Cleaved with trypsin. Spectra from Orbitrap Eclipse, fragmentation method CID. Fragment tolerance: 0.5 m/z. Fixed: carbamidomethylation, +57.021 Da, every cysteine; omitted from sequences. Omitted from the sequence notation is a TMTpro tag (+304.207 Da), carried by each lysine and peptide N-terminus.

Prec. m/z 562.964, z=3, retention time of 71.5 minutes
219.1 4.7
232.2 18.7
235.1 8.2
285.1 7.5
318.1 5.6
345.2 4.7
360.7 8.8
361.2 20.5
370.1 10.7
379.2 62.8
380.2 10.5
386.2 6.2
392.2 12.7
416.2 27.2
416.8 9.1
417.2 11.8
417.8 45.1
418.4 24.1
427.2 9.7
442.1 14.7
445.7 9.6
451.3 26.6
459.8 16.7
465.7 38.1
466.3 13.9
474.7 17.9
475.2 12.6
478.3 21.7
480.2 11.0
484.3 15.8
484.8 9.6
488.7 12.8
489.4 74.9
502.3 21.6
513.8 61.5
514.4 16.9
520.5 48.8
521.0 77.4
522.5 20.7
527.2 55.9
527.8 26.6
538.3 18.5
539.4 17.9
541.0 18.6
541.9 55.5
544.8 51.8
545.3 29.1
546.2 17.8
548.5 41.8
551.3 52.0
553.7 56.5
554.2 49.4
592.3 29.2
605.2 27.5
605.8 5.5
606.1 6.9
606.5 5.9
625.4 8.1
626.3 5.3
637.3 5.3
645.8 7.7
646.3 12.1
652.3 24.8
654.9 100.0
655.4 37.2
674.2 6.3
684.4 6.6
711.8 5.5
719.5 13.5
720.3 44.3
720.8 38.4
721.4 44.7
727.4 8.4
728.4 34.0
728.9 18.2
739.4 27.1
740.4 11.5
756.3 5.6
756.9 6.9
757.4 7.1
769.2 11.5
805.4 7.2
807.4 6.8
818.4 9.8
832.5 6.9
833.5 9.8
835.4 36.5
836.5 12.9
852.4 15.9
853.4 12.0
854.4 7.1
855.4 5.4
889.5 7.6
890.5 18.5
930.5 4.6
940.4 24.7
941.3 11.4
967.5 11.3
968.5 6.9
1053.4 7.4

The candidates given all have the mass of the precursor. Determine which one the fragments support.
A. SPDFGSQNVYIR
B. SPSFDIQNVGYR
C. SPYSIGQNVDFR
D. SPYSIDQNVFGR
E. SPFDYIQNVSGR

Choose D, SPYSIDQNVFGR. The matched b and y ions number 4 for A, 2 for B, 9 for C, 15 for D and 4 for E.

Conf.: very strong, 99%
Ion assignments: 232.2: y2 | 360.7: y6++ | 379.2: y3 | 380.2: y3 13C | 392.2: b1 | 418.4: y7++ | 474.7: y8++ | 478.3: y4 | 484.3: b6++ | 489.4: b2 | 548.5: b7++ | 592.3: y5 | 605.2: b8++ | 645.8: b9-H2O++ | 652.3: b3 | 654.9: b9++ | 720.3: y6 | 721.4: b4-H2O | 728.4: b10++ | 739.4: b4 | 740.4: b4 13C | 756.9: b11++ | 835.4: y7 | 836.5: y7 13C | 852.4: b5 | 930.5: y8-H2O | 967.5: b6 | 968.5: b6 13C